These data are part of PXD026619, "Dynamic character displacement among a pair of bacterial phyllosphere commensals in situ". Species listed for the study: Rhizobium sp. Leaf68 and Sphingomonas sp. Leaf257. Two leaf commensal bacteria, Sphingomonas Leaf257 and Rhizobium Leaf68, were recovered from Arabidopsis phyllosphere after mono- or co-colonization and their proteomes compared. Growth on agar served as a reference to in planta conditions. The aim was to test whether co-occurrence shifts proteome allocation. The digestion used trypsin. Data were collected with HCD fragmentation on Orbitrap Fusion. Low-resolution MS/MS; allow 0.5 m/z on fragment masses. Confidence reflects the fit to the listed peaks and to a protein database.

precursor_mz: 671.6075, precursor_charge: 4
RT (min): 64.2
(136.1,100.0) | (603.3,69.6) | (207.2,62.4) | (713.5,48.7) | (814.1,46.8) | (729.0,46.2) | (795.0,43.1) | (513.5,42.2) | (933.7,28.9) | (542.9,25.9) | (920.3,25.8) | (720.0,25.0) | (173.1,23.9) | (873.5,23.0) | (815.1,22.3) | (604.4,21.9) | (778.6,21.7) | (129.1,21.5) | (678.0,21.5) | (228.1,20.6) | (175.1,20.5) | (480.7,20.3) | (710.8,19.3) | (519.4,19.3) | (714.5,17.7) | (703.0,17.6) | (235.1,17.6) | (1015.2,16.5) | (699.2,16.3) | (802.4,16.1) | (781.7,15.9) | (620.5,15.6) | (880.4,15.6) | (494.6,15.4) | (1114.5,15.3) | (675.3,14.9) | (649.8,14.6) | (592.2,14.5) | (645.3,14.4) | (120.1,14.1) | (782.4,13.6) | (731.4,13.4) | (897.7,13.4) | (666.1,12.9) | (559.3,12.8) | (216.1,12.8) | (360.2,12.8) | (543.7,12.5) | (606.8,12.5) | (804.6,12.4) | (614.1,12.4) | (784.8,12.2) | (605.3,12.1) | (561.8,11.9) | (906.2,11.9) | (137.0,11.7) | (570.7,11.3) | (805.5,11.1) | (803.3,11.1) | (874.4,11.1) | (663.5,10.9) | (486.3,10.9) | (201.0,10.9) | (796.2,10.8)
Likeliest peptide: KVEAALAAGDKETATVALAAAQPEMAR
Match confidence: fairly confident, 90%
Mods: none; Chemical formula: C114H195N33O39S; Theoretical neutral mass: 2682.4011 Da; Precursor mass error: -0.1 ppm; Share of listed intensity explained: 26%; Cleavages seen: 8 of 26; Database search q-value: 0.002; Protein match: Small ribosomal subunit protein bS20 (rpsT, A0A147J929); Protein positions: 34-60; Measured neutral mass: 2682.401 Da; Residues the ladder does not order: K1-T15, L18-A19, P23-A26
Peak labels: y1 175.1; y5 603.3; y6 731.4; y7 802.4; y8 873.5; b15(2+) 729.0; b16(2+) 778.6; b17(2+) 814.1; b19(2+) 906.2; y3-17 360.2; b15-18(2+) 720.0; b2 or y2-18 228.1; y5 13C 604.4; y8 13C 874.4